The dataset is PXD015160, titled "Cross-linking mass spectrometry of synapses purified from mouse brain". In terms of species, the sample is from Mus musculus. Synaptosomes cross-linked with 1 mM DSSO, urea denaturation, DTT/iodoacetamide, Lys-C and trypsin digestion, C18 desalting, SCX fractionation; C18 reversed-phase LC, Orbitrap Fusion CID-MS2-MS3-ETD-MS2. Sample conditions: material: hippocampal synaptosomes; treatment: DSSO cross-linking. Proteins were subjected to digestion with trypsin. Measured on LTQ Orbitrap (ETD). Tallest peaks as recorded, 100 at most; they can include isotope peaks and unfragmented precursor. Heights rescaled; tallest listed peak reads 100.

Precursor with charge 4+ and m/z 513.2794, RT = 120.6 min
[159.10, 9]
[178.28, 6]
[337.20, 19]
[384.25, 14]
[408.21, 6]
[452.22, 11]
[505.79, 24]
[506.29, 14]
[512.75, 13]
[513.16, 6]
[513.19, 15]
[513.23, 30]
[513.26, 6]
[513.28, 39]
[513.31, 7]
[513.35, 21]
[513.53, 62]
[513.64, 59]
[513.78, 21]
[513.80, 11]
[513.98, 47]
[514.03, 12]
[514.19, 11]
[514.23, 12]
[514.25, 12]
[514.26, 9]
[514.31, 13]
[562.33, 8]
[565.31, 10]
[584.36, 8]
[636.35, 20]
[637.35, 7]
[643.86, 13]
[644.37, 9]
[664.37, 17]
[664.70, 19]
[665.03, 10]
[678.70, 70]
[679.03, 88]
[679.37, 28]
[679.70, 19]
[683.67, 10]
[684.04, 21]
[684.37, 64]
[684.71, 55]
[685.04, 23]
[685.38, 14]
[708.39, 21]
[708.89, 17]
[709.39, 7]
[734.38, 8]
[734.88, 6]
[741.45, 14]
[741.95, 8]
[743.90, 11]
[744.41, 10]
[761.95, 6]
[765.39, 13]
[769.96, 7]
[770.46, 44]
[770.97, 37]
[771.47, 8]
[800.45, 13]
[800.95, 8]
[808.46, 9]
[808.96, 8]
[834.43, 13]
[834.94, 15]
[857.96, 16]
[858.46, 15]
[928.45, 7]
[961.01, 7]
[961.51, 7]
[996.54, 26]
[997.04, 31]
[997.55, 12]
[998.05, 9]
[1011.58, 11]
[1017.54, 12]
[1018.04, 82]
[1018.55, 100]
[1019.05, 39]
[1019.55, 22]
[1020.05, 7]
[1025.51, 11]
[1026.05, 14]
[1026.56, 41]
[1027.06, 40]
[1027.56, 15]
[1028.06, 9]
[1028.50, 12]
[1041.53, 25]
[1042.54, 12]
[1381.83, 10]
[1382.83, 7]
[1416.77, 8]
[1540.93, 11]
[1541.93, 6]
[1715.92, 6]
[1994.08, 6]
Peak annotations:
ion	m/z
z3	384.25
z5	584.36
z9^2	505.79
z10^2	562.33
z11^2	643.86
z12^2	708.39
z13^2	743.90
z14^2	800.45
z15^2	857.96
c2	337.20
c3	452.22
c4	565.31
c5	636.35
c6	765.39
c7	928.45
c8	1041.53
c12^2	734.38
c14^2	834.43
c16^2	961.01
z9+H	1011.58
z12+H	1416.77
z15+H	1715.92
parent^4	513.28
parent^3	684.04
z9^2 iso1	506.29
parent^4 iso1	513.53
parent^4 iso2	513.78
parent^4 iso3	514.03
c5 iso1	637.35
z11^2 iso1	644.37
z12^2 iso1	708.89
z12^2 iso2	709.39
c12^2 iso1	734.88
z13^2 iso1	744.41
z14^2 iso1	800.95
c14^2 iso1	834.94
z15^2 iso1	858.46
c16^2 iso1	961.51
c8 iso1	1042.54
Candidates, best first:
1. YRDLAEYLDPLTTVRPK, high, 99%
Mods: none | Chemical formula: C93H148N24O28 | Precursor mass error: -0.5 ppm | Backbone bonds with an ion: 10 of 16 | Protein match: Ankyrin repeat and SAM domain-containing protein 6 (Anks6, Q6GQX6) | Residues: 261-277 | Organism: Mus musculus